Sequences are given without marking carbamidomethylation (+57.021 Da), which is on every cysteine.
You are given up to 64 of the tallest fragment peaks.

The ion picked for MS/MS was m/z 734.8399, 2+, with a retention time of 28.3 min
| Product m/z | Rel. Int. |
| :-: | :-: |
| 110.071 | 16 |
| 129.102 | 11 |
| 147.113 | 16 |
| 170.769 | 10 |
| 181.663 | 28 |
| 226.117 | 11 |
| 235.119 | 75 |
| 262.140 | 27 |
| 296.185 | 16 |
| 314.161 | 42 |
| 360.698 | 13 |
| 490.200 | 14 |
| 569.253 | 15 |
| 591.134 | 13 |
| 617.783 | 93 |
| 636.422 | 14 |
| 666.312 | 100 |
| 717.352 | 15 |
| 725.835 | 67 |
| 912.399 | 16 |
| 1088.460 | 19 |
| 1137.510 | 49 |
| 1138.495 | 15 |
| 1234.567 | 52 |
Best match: HPPPQTYDEAADK
Probability correct: 0.99
Molecular formula: C64H93N17O23
Monoisotopic mass: 1467.6630 Da
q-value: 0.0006
Protein match: Trehalase (Rv2402, P71741)
Labelled peaks: 110.071: imm(H); 129.102: y1-H2O; 147.113: y1; 235.119: b2; 262.140: y2; 314.161: b3-H2O; 569.253: y10²⁺; 617.783: y11²⁺; 666.312: y12²⁺; 725.835: p-H2O²⁺; 912.399: y8; 1137.510: y10; 1234.567: y11

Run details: This sample is of Mycobacterium tuberculosis H37Rv origin. Cleavage enzyme: trypsin. The mass spectrometer was Orbitrap Eclipse.